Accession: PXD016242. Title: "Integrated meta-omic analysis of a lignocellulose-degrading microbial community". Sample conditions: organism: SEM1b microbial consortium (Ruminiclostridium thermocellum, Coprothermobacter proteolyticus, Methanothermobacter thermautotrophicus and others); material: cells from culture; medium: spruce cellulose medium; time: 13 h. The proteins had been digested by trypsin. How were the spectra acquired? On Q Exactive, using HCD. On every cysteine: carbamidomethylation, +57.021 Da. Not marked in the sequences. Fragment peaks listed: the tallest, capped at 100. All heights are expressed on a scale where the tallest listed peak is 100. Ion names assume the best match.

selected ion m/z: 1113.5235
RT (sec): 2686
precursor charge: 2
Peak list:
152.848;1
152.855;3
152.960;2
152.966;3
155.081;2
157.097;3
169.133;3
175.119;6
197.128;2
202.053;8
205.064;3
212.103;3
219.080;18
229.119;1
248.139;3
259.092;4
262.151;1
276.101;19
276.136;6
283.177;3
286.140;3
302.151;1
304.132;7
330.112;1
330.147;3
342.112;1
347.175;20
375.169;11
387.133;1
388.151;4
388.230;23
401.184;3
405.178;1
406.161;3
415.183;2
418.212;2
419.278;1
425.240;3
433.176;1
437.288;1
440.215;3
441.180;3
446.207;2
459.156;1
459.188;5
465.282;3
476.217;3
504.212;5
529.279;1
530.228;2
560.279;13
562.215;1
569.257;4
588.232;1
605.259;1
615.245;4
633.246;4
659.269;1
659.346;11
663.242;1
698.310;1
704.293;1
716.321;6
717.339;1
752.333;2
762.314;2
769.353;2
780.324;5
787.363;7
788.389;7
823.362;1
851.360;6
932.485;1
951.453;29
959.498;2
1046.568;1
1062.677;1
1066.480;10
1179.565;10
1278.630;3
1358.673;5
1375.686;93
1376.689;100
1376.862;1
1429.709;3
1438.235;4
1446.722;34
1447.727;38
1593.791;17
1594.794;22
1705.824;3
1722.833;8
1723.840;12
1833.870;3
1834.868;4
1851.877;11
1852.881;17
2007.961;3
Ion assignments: 1376.689: y12 iso1; 1375.686: y12; 1447.727: y13 iso1; 1446.722: y13; 951.453: y8; 388.230: y3; 1594.794: y14 iso1; 347.175: a4; 276.101: b3; 219.080: b2; 1852.881: y16 iso1; 1593.791: y14; 560.279: y5; 1723.840: y15 iso1; 659.346: y6; 1851.877: y16; 375.169: b4; 1179.565: y10; 1066.480: y9; 1722.833: y15; 787.363: b8-CH4SO; 304.132: int. M(ox)GV; 788.389: y7; 175.119: y1; 851.360: b8; 716.321: b7-CH4SO; 780.324: b7; 504.212: b5; 1834.868: y16-H2O iso1; 569.257: b6-CH4SO; 388.151: int. EEF-H2O; 615.245: b6-H2O; 259.092: int. EE; 406.161: int. EEF; 440.215: b5-CH4SO; 205.064: int. M(ox)G; 1278.630: y11; 169.133: int. PV-CO; 1833.870: y16-H2O; 286.140: int. GVE; 425.240: int. PVLD; 157.097: int. GV; 476.217: a5; 2007.961: y18; 212.103: b3-CH4SO; 197.128: int. PV; 155.081: b2-CH4SO; 752.333: a7; 762.314: b7-H2O; 415.183: int. GVEE; 433.176: int. M(ox)GVE; 229.119: int. VE; 823.362: a8
Peptide matches:
1) AM(ox)GVEEFAPVLDYEVGDNVR 99%
Mods: oxidation on M2; Intensity explained: 86%; Backbone bonds with an ion: 16 of 19; Protein: Transcription termination/antitermination protein NusG (nusG, A3DIY9); Position in protein: 112-131; Neutral mass: 2225.032 Da; Residues whose order the peaks leave open: A1-M2, G16-D17, N18-V19